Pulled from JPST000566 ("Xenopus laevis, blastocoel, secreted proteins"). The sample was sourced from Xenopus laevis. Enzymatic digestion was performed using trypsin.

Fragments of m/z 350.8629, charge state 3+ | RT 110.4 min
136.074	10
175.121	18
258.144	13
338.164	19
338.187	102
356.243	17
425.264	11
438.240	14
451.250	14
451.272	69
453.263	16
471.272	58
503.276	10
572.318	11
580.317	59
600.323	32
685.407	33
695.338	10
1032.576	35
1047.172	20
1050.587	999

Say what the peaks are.
175.121 = y1 +R | 338.187 = y2 +Y | 451.272 = y3 +L | 580.317 = y4 +E | 695.338 = y5 +D | 356.243 = b3 +RKA | 471.272 = b4 +D | 600.323 = b5 +E | 453.263 = b4-H2O | 572.318 = a5 | 1050.587 = parent | 136.074 = immonium Y

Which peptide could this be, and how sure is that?
RKADELYR, high

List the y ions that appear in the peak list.
y1, y2, y3, y4 and y5.

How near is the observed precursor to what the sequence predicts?
Expected m/z 350.8612; deviation +4.8 ppm.

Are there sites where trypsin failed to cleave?
Yes; the enzyme missed 2, after R1 and K2.